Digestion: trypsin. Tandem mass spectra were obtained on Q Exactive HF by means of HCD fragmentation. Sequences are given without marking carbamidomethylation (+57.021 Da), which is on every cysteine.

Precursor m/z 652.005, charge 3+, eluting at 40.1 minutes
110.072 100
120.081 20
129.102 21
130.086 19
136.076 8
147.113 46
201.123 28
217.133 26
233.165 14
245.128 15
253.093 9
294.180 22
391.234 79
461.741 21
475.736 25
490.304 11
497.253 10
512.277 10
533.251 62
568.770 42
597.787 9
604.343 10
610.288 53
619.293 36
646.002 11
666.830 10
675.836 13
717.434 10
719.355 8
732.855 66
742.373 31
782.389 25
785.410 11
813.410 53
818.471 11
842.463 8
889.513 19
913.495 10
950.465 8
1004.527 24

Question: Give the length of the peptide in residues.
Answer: A total of 17 residues.

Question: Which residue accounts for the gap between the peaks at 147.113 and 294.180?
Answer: For a gap of 147.067, the match is phenylalanine (F), with residue mass 147.068.

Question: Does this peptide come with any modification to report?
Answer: No.

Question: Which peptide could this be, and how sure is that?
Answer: {"DIIRDEAHDATLNVPFK": "firm, 99%"}

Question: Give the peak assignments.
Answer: 147.113 = y1+ | 294.180 = y2+ | 391.234 = y3+ | 490.304 = y4+ | 604.343 = y5+ | 717.434 = y6+ | 818.471 = y7+ | 889.513 = y8+ | 742.373 = b6+ | 813.410 = b7+ | 950.465 = b8+ | 475.736 = b8++ | 533.251 = b9++ | 568.770 = b10++ | 619.293 = b11++ | 675.836 = b12++ | 732.855 = b13++ | 782.389 = b14++ | 129.102 = y1-H2O+ | 130.086 = y1-NH3+ | 610.288 = b11-H2O++ | 666.830 = b12-H2O++ | 201.123 = a2+ | 785.410 = a7+ | 646.002 = precursor-H2O+++ | 217.133 = int PF-CO | 245.128 = int PF | 253.093 = int HD | 110.072 = H immonium | 120.081 = F immonium

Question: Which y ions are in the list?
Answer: y1, y2, y3, y4, y5, y6, y7 and y8.

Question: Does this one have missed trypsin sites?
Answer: Missed sites: 1, after R4.

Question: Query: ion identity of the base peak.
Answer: m/z 110.072 = H immonium; the immonium ion of histidine.

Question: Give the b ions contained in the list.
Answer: b6, b7, b8, b9, b10, b11, b12, b13 and b14.